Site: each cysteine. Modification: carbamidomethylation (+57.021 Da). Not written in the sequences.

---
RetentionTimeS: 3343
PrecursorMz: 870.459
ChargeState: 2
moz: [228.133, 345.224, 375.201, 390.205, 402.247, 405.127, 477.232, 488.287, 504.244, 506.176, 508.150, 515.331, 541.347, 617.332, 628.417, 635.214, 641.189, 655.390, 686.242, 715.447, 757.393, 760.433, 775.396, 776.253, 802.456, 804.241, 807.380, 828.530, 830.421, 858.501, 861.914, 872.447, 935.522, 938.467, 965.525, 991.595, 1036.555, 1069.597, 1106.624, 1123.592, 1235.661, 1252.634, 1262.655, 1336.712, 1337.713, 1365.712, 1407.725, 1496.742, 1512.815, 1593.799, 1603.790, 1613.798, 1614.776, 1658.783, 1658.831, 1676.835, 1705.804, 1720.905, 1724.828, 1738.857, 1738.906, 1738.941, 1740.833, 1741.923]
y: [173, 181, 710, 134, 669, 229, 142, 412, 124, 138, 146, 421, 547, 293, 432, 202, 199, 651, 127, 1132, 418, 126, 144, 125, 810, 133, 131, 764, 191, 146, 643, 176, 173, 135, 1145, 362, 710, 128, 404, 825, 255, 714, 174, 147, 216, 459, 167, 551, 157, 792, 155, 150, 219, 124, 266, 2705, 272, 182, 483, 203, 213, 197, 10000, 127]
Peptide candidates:
1) NIFLESAYFNPVAVR (confident, 99%)
PTMs: none
Calculated mass: 1738.9043 Da
Share of listed intensity explained: 26%
Cleavages seen: 10 of 14
Protein: Phenylalanine--tRNA ligase beta subunit (pheT, A0A3M7TGJ8)
Location: 345-359
Measured neutral mass: 1738.903 Da
Assigned peaks:
y3 345.224
y5 541.347
y6 655.390
y7 802.456
y8 965.525
y9 1036.555
y10 1123.592
y11 1252.634
y12 1365.712
b2 228.133
b3 375.201
b4 488.287
b5 617.332
b7 775.396
b8 938.467
b7-H2O 757.393
internal-FLE 390.205
internal-FLES 477.232
Looks chimeric with: M[+15.9949]PCTEDYLSLILNR [z=2] - y3 402.247, b3 405.127, b4 506.176, y4 515.331, y5 628.417, b5 635.214, y6 715.447, y7 828.530, y8 991.595, y9 1106.624, y10 1235.661, y11 1336.712, y12 1496.742, y13 1593.799

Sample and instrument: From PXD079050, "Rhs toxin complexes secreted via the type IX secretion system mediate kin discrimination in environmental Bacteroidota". Source species: Chryseobacterium nematophagum. Experimental condition: material: culture supernatant (secreted proteins); time: overnight culture; extract: TCA precipitation. Digestion: trypsin. What were the spectra measured on? timsTOF HT.